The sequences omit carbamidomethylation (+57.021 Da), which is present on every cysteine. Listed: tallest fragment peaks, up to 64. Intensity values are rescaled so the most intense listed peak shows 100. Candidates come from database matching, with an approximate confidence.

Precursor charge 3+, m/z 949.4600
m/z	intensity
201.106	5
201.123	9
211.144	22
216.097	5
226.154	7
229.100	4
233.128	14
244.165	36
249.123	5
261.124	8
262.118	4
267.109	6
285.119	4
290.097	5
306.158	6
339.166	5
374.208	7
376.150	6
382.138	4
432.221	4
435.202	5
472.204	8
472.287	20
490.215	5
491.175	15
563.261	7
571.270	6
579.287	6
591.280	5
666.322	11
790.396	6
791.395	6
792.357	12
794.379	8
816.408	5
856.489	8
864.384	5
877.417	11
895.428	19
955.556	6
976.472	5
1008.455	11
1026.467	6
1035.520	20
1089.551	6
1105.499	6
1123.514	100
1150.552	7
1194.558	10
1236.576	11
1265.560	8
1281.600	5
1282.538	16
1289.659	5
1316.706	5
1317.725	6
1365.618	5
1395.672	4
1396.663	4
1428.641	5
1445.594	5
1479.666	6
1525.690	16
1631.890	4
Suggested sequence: SLSSDVQVATFTLTNSAPMTQSFQER at M+1
Confidence in the match: 0.80
Alternatives: SLSSDVQVATFTLTN[+0.9840]SAPMTQSFQER (confidence 0.10)
Either deamidation, or the instrument picked a heavier isotope.
Protein: Endonuclease domain-containing 1 protein (ENDOD1, O94919)
Ion assignments, assuming the first:
201.106	5	unknown
201.123	9	b2
211.144	22	unknown
216.097	5	unknown
226.154	7	unknown
229.100	4	unknown
233.128	14	unknown
244.165	36	unknown
249.123	5	unknown
261.124	8	unknown
262.118	4	unknown
267.109	6	unknown
285.119	4	unknown
290.097	5	int(SSD)
306.158	6	unknown
339.166	5	unknown
374.208	7	unknown
376.150	6	unknown
382.138	4	unknown
432.221	4	y3
435.202	5	unknown
472.204	8	b5-H2O
472.287	20	unknown
490.215	5	b5
491.175	15	unknown
563.261	7	unknown
571.270	6	b6-H2O
579.287	6	y4
591.280	5	unknown
666.322	11	y5
790.396	6	unknown
791.395	6	unknown
792.357	12	unknown
794.379	8	y6
816.408	5	b8
856.489	8	unknown
864.384	5	unknown
877.417	11	y7-H2O
895.428	19	y7
955.556	6	unknown
976.472	5	unknown
1008.455	11	y8-H2O
1026.467	6	y8
1035.520	20	unknown
1089.551	6	unknown
1105.499	6	unknown
1123.514	100	y9
1150.552	7	unknown
1194.558	10	y10
1236.576	11	unknown
1265.560	8	unknown
1281.600	5	y11
1282.538	16	unknown
1289.659	5	unknown
1316.706	5	unknown
1317.725	6	unknown
1365.618	5	unknown
1395.672	4	unknown
1396.663	4	unknown
1428.641	5	unknown
1445.594	5	unknown
1479.666	6	y13-NH3
1525.690	16	unknown
1631.890	4	unknown
Probable co-eluting peptide: EAQNTCAMLTTFNEIDMSNIQEMR, charge 3, m/z 949.75; its peaks: 306.158 y2 | 435.202 y3 | 563.261 y4 | 1236.576 y10 | 1365.618 y11

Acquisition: Sample species: Homo sapiens. Conditions of this sample: material: colon mucosa biopsy (sigmoid); clinical group: healthy control; method: nanoLC C18, Q Exactive Plus, positive DDA, label-free. How were the ions fragmented? By HCD.